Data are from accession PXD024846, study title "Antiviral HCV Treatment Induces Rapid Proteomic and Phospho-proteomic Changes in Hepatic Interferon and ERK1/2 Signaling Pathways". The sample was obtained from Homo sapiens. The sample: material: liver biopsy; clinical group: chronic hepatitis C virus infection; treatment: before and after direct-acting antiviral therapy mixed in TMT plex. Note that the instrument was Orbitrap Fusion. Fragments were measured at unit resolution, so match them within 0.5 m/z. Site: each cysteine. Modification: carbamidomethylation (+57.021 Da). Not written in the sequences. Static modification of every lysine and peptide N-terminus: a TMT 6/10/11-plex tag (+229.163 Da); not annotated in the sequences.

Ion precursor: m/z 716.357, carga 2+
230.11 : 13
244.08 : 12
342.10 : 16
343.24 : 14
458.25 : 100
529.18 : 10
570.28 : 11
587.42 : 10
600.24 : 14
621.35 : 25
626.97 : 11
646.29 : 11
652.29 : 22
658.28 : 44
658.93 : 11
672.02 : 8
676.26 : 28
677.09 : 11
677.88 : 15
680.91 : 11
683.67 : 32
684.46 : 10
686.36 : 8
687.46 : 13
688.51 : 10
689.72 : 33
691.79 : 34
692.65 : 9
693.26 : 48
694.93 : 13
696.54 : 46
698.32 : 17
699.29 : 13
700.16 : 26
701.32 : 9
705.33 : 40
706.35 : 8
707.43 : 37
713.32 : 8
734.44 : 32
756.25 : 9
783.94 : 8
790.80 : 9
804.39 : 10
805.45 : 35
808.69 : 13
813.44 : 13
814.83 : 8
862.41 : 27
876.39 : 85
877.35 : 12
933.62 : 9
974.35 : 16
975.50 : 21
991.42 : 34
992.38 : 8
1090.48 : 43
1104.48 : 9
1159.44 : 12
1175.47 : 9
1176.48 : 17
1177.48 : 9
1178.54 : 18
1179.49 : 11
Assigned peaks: 342.10 [y2 +S(ph)R], 570.28 [y4 +LD], 698.32 [y6 +AG], 974.35 [y8 +YI], 343.24 [b1 +I], 458.25 [b2 +D], 621.35 [b3 +Y], 734.44 [b4 +I], 805.45 [b5 +A], 862.41 [b6 +G], 975.50 [b7 +L], 1090.48 [b8 +D], 244.08 [y2-H3PO4], 529.18 [y5-H3PO4], 600.24 [y6-H3PO4], 713.32 [y7-H3PO4], 876.39 [y8-H3PO4], 991.42 [y9-H3PO4], 707.43 [precursor-H2O^2], 877.35 [y8-H3PO4 M+1], 992.38 [y9-H3PO4 M+1]
Proposed peptides:
1. IDYIAGLDS(ph)R (high, 99%)
PTMs: phosphorylation on S9 | Elemental formula: C57[13C]4H100N14[15N]O22P | Explained intensity: 45% | Backbone bonds with an ion: 8 of 9 | Protein: Adenine phosphoribosyltransferase (APRT, P07741) | Residues: 58-67 | Protein's organism: Homo sapiens | Measured neutral mass: 1430.699 Da | Order taken from the database: S9-R10